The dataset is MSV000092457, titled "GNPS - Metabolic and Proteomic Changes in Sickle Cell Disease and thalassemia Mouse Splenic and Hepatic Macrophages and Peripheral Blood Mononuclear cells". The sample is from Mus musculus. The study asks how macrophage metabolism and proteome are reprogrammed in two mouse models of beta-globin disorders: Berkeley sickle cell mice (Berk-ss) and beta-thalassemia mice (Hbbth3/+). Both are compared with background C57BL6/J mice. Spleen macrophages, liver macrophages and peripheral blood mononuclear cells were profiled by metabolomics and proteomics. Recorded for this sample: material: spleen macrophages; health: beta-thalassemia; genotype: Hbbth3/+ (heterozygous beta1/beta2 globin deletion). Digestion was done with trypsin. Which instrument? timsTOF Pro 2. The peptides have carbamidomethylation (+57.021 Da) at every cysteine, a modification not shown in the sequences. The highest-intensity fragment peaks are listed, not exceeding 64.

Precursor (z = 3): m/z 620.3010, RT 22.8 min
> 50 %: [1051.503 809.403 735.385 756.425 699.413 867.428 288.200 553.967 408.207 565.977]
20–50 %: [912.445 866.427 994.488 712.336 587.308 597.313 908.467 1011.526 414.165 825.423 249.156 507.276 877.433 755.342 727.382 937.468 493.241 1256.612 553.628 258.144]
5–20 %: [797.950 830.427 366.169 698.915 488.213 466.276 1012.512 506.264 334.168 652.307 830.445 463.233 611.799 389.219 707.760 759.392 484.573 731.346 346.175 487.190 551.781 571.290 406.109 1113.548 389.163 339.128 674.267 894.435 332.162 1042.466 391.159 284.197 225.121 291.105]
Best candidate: LYDPNSGTVSLDGHDIR - 0.90
Formula: C79H123N23O29 | Calculated monoisotopic mass: 1857.8857 Da | Error: -2.4 ppm | Intensity explained: 23% | From protein: ATP-binding cassette sub-family B member 10, mitochondrial (Abcb10, Q9JI39) | Location: 508-524 | Organism: Mus musculus | Neutral mass: 1857.881 Da | Order not shown by the fragments: L1-N5, S6-T8, G13-D15, I16-R17
Fragment matches: 288.200 y2+, 912.445 y8+, 994.488 y9-NH3+, 712.336 y6+, 597.313 y5+, 1011.526 y9+, 414.165 int(DPNS), 825.423 y7+, 249.156 a2+, 1256.612 y12+, 258.144 int(GTV), 506.264 y9++, 894.435 y8-H2O+